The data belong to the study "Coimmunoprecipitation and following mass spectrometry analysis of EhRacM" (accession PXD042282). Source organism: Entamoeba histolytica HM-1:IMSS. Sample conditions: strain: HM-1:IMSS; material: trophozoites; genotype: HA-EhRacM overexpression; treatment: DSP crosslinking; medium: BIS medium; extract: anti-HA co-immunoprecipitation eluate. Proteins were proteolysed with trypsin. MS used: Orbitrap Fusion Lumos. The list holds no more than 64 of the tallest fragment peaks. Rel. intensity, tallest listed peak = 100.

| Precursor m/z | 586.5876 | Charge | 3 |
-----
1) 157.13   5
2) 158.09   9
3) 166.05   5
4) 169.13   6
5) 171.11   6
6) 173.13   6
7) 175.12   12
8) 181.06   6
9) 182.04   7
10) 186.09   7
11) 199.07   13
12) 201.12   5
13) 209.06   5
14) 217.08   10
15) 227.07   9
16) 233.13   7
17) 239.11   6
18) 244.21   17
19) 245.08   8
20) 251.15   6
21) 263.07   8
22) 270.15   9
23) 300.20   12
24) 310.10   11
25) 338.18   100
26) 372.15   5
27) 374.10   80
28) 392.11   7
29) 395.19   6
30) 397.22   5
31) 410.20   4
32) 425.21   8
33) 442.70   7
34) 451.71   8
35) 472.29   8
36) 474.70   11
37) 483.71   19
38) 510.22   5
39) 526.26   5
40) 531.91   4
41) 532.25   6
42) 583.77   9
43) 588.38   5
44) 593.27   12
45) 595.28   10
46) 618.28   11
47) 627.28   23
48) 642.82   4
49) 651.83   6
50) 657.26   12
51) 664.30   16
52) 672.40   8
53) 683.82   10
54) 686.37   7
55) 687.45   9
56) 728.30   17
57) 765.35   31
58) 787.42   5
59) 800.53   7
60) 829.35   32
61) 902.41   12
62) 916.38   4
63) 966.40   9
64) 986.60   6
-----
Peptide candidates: {"EDM(ox)LSSLHTAGM(ox)DYR": "very high, 99%"}
Elemental formula: C71H112N20O28S2; Share of listed intensity explained: 70%; Protein: Filopodin, putative (EHI_080740, C4M9P2); Measured neutral mass: 1756.741 Da; Residues the ladder does not order: E1-D2, S6-L7, G11-D13
Matched peaks: 158.09 (y1-NH3), 173.13 (int. LS-CO), 175.12 (y1), 201.12 (int. LS), 217.08 (a2), 227.07 (b2-H2O), 239.11 (int. HT), 245.08 (b2), 251.15 (int. LH), 263.07 (int. DM(ox)), 338.18 (y2), 374.10 (b3-H2O), 392.11 (b3), 425.21 (int. SSLH), 451.71 (y8-CH4SO 2+), 474.70 (y8-H2O 2+), 483.71 (y8 2+), 583.77 (y10 2+), 593.27 (y5-CH4SO), 595.28 (y11-CH4SO 2+), 618.28 (y11-H2O 2+), 627.28 (y11 2+), 651.83 (y12-CH4SO 2+), 657.26 (y5), 664.30 (y6-CH4SO), 683.82 (y12 2+), 728.30 (y6), 765.35 (y7-CH4SO), 829.35 (y7), 902.41 (y8-CH4SO), 966.40 (y8)